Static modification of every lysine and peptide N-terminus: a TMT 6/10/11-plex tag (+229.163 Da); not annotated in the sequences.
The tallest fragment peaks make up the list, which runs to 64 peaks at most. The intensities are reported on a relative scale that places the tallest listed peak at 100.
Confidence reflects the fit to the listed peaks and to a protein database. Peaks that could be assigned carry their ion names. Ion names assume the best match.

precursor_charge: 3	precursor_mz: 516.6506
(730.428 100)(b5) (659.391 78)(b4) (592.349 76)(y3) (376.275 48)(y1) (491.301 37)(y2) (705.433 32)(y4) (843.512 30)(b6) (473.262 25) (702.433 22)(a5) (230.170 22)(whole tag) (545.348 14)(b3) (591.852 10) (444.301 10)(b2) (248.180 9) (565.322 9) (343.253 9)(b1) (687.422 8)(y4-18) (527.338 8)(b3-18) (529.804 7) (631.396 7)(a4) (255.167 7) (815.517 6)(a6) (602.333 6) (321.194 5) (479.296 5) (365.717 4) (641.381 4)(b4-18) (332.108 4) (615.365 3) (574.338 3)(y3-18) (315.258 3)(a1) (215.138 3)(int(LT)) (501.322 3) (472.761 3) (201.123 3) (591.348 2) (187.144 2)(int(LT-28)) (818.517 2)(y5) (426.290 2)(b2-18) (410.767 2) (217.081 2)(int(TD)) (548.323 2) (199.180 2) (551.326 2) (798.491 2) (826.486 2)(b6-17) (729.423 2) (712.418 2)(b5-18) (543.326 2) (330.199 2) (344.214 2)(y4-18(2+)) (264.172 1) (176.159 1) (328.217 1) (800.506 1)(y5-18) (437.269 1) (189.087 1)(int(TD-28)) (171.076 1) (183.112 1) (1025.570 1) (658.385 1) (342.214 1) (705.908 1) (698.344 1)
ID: LTTNALLTDK [firm]
Modifications: only the fixed ones | Chemical formula: C63[13C]8H124N14[15N]2O21 | Theoretical neutral mass: 1546.9336 Da | Precursor error: -2.3 ppm | Protein: GH01576p (msk, Q86NK4) | Location: 502-511 | Protein's organism: Drosophila melanogaster | Measured neutral mass: 1546.930 Da | Residues whose order the peaks leave open: none

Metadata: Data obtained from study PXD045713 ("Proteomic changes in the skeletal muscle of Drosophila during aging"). Source organism: Drosophila melanogaster. Thoraces (50 per sample) homogenised in 8 M urea, LysC/trypsin digestion, TMT 10-plex labelling, pooled, basic pH reverse-phase fractionation, acidic pH C18 nanoLC-MS/MS on Orbitrap Fusion, data-dependent HCD. Experimental condition: run type: fraction series; strain: w1118; material: thorax (skeletal muscle), male; mixed conditions: age 1 week and 8 weeks; fraction: 2. Digestion of the proteins employed trypsin. Peptides were fragmented with HCD and the spectra were recorded on Orbitrap Fusion.